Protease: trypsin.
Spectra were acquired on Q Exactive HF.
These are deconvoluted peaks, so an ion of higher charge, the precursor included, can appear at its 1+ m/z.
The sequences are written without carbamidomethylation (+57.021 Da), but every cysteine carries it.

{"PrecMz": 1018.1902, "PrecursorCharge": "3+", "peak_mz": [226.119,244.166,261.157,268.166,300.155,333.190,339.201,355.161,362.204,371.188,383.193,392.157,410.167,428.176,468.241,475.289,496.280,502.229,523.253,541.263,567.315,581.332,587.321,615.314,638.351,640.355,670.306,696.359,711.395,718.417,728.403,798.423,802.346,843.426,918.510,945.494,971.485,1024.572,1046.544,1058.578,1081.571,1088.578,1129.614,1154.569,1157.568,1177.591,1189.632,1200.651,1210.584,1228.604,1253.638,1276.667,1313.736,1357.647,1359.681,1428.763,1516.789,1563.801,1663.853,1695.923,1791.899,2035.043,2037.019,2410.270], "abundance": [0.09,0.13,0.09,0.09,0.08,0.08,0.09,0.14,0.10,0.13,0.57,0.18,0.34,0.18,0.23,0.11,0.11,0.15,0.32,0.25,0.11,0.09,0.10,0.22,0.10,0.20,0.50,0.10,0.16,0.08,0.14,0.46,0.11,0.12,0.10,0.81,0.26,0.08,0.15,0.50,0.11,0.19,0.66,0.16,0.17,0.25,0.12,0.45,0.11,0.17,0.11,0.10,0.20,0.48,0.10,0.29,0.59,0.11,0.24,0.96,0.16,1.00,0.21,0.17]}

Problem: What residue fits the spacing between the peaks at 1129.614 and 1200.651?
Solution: The residue matching the gap of 71.037 is alanine (A), residue mass 71.037.

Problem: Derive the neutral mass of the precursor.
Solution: First m/z − 1.00728, then × 3: 3051.549 Da.

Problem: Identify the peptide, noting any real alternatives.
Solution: FPQEIIDQWAEPGLDLAALFSAGHLGTR
Confidence: 98%

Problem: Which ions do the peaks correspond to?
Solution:
333.190 y3
640.355 y6
711.395 y7
798.423 y8
945.494 y9
1058.578 y10
1129.614 y11
1200.651 y12
1313.736 y13
1428.763 y14
1695.923 y17
502.229 b4
615.314 b5
728.403 b6
843.426 b7
971.485 b8
1157.568 b9
1228.604 b10
1357.647 b11
1154.569 y22-NH3^2
1210.584 b10-H2O
587.321 a5
226.119 int. PQ
268.166 int. PGL
300.155 int. DLA
355.161 int. PQE
383.193 int. PGLD
496.280 int. PGLDL
567.315 int. PGLDLA
581.332 int. PQEII
696.359 int. PQEIID

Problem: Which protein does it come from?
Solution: Proofreading thioesterase EntH (entH, A0ABY3Z9A1), residues 9 to 36.

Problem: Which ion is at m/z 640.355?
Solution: m/z: 640.355 | Ion: y6 | Description: the last 6 residues (GHLGTR), charge 1+

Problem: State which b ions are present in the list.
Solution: b4, b5, b6, b7, b8, b9, b10 and b11.